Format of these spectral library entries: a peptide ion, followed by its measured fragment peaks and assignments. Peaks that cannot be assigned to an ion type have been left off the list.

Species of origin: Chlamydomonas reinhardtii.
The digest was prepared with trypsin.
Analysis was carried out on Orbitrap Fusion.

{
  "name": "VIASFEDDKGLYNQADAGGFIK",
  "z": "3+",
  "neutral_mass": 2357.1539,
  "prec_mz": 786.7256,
  "mzs": [185.165,1073.506,213.159,1037.988,778.409,592.345,921.440,284.196,707.371,521.308,920.937,1020.513,1183.571,120.081,129.102,147.113,1064.999,741.894,1354.678,1353.676,798.904,856.417,1130.053,741.392,136.076,260.197,906.469,392.145,994.471,1175.592],
  "intensities": [100,78,51,30,21,14,14,13,12,12,11,10,10,10,10,10,9,9,8,7,7,7,7,7,6,6,6,5,5,4],
  "annotation": ["a2","y20^2+","b2","y19^2+","y8","y6","y17^2+ isotope","b3","y7","y5","y17^2+","y10","y11","imm. F","y1-18","y1","y20-17^2+","y14^2+ isotope","y13 isotope","y13","y15^2+","y16^2+","y21^2+","y14^2+","imm. Y","y2","y9","int. FED","y18^2+","b11"]
}
Reliability: 99%

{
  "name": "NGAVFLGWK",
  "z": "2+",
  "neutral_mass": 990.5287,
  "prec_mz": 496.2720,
  "mzs": [650.366,749.434,390.213,503.297,243.109,172.072,820.472,877.493,333.192,159.092,147.113,226.082,144.077,120.081,325.150,318.181,219.149,487.266,342.177,261.160,215.114,247.144,225.098,130.086,504.260],
  "intensities": [100,82,65,60,57,44,31,28,21,21,20,19,18,17,13,13,11,10,8,8,8,8,7,6,6],
  "annotation": ["y5","y6","y3","y4","b3","b2","y7","y8","y2","imm. W","y1","b3-17","a2","imm. F","b4-17","int. AVF","int. VF-28","p-18^2+","b4","int. FL","a3","int. VF","b3-18","y1-17","int. FLGW"]
}
Reliability: 99%

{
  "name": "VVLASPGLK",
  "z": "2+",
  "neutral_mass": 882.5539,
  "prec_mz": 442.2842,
  "mzs": [171.149,685.424,414.271,572.340,199.144,501.303,129.102,130.086,147.113,784.493,483.292],
  "intensities": [100,92,35,32,25,21,20,11,10,10,7],
  "annotation": ["a2","y7","y4","y6","b2","y5","y1-18","y1-17","y1","y8","y5-18"]
}
Reliability: 99%

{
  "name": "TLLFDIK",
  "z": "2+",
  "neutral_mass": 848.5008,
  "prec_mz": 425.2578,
  "mzs": [187.144,635.376,376.186,260.197,215.139,522.292,147.113,375.224,233.165,261.159,129.102,130.086],
  "intensities": [100,52,31,24,20,16,10,8,8,6,5,2],
  "annotation": ["a2","y5","int. LFD","y2","b2","y4","y1","y3","int. LF-28","int. LF","y1-18","y1-17"]
}
Reliability: 99%

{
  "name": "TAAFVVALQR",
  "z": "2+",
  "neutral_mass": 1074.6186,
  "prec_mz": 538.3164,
  "mzs": [586.367,685.435,173.092,244.129,903.542,832.504,145.097,487.299,391.197,416.261,120.081,363.202,175.119,318.181,490.267,343.221],
  "intensities": [100,94,72,60,59,58,50,41,19,17,15,15,12,10,10,10],
  "annotation": ["y5","y6","b2","b3","y8","y7","a2","y4","b4","y3","imm. F","a4","y1","int. AFV","b5","y6^2+"]
}
Reliability: 99%